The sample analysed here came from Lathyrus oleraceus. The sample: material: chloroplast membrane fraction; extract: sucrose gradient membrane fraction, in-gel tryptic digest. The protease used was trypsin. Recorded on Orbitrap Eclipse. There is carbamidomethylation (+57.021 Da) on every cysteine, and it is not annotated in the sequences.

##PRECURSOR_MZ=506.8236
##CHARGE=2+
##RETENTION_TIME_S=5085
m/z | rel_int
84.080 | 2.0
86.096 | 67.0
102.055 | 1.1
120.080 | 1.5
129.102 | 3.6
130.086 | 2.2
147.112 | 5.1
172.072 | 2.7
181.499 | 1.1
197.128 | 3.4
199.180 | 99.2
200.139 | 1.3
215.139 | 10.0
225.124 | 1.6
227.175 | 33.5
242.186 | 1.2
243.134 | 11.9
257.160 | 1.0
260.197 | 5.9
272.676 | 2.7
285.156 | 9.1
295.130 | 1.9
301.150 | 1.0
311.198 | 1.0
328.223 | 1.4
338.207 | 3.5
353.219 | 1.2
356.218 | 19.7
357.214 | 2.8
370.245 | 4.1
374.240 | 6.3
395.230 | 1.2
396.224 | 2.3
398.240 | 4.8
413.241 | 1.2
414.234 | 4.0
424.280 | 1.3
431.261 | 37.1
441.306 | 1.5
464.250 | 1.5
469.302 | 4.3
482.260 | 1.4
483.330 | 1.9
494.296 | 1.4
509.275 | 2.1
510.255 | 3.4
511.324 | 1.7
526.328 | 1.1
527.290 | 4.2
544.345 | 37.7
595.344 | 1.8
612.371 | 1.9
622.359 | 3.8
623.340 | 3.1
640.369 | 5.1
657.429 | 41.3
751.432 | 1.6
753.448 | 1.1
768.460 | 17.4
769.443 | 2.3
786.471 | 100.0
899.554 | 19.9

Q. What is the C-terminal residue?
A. K, that is, lysine.

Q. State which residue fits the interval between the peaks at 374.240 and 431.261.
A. Observed 57.021, residue mass 57.021, matched to glycine (G).

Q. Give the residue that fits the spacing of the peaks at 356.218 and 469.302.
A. The distance between the peaks is 113.084, which fits the residue mass of leucine or isoleucine (L/I), 113.084.

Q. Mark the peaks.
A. 147.112 -> y1; 260.197 -> y2; 374.240 -> y3; 431.261 -> y4; 544.345 -> y5; 272.676 -> y5(2+); 657.429 -> y6; 786.471 -> y7; 899.554 -> y8; 227.175 -> b2; 356.218 -> b3; 469.302 -> b4; 753.448 -> b7; 129.102 -> y1-H2O; 130.086 -> y1-NH3; 242.186 -> y2-H2O; 357.214 -> y3-NH3; 414.234 -> y4-NH3; 768.460 -> y7-H2O; 769.443 -> y7-NH3; 338.207 -> b3-H2O; 199.180 -> a2; 328.223 -> a3; 441.306 -> a4; 172.072 -> internal GN; 215.139 -> internal LE-CO; 225.124 -> internal LE-H2O; 243.134 -> internal LE; 285.156 -> internal LGN; 398.240 -> internal LLGN; 413.241 -> internal ELLG; 84.080 -> imm. K-NH3; 86.096 -> imm. L/I; 102.055 -> imm. E

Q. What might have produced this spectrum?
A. LLELLGNLK
Probability: 99%